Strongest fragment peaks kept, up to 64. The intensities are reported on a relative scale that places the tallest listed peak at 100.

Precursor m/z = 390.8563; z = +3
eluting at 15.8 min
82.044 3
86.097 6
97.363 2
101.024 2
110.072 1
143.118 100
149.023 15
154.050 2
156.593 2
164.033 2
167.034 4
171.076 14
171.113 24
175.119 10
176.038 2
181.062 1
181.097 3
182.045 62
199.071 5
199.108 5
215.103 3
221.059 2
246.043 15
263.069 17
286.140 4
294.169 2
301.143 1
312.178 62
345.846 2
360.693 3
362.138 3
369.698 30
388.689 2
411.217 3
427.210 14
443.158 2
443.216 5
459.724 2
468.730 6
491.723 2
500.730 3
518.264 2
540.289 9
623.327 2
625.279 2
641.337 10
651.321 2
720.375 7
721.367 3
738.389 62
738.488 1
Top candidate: AVDM(+15.99)PTIDHR, very strong
Precursor mass error: -2.4 ppm
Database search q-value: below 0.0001
Protein match: L-aspartate--glyoxylate aminotransferase (bhcA, A1B8Z3)
Protein positions: 22-31
Species: Paracoccus denitrificans
Interpreted peaks: 86.097: imm(L/I), 110.072: imm(H), 143.118: a2, 156.593: y2(2+), 171.113: b2, 175.119: y1, 181.097: internal PT-18, 199.108: internal PT, 215.103: internal VD, 263.069: internal DM(+15.99), 286.140: b3, 294.169: y2-18, 312.178: y2, 360.693: y6-18(2+), 362.138: internal VDM(+15.99), 369.698: y6(2+), 411.217: y7-64(2+), 443.216: y7(2+), 468.730: y8-64(2+), 491.723: y8-18(2+), 500.730: y8(2+), 540.289: y4, 623.327: y5-18, 641.337: y5, 720.375: y6-18, 721.367: y6-17, 738.389: y6

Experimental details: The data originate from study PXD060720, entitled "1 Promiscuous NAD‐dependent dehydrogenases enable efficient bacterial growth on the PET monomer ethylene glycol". The sample was prepared from Paracoccus denitrificans SD1. Cell pellets lysed in detergent with heat and sonication, reduced (TCEP), alkylated (iodoacetamide), SP3 cleanup and tryptic digest, C18 desalting; nanoLC C18 reversed-phase, Orbitrap, data-independent acquisition. Sample conditions: material: cells. For digestion, trypsin was used. The mass spectrometer used was Orbitrap Exploris 480, with HCD as the fragmentation method.